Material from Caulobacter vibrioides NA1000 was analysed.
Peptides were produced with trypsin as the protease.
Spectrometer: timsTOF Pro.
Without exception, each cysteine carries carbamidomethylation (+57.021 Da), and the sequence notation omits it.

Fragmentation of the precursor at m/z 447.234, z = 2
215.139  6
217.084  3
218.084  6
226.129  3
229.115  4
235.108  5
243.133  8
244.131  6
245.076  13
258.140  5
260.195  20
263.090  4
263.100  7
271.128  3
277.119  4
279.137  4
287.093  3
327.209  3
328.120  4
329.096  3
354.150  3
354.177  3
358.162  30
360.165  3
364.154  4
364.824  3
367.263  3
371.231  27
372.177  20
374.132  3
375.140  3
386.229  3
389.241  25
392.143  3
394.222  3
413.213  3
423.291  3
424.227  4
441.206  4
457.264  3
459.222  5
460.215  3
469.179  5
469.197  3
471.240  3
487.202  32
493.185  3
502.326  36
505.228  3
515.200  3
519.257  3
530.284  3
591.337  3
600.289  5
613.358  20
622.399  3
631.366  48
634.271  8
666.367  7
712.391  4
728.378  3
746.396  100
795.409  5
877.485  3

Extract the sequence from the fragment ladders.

The neutral mass of the precursor (m/z 447.234, 2+) is 892.453 Da.

y-ion series, C-terminus onward, starting at 19.018 (water plus a proton):
y2 260.195: +241.177 = a gap consistent with K + L/I
y3 389.241: +129.046 = E
y4 502.326: +113.085 = L/I
y5 631.366: +129.040 = E
y6 746.396: +115.030 = D
Taking the last y ion from MH+ leaves 147.06 = F

Take a proton (1.007) as the start and read the b series from the N-terminus:
b2 263.100: +262.093 = a gap consistent with D + F, or M + M
b3 392.143: +129.043 = E
b4 505.228: +113.085 = L/I
b5 634.271: +129.043 = E
How far from the last b ion to MH+ minus water? 241.18 = a gap consistent with K + L/I

Sequence with mass gaps: FDELE[241.177]. Mass does not tell L from I, so L stands for either.

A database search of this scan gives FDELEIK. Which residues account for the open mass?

The gap of 241.177 is IK, calculated 241.179.
Peptide mass: 892.454 Da (calculated).

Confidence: 99%
Fragment ions: 746.396 (y6), 631.366 (y5), 502.326 (y4), 487.202 (int. DELE), 358.162 (int. DEL), 371.231 (y3-18), 389.241 (y3), 613.358 (y5-18), 372.177 (int. ELE), 260.195 (y2), 245.076 (int. DE), 243.133 (int. EL), 634.271 (b5), 263.100 (b2), 215.139 (int. EL-28), 235.108 (a2), 364.154 (a3), 505.228 (b4), 217.084 (int. DE-28), 374.132 (b3-18), 392.143 (b3), 728.378 (y6-18)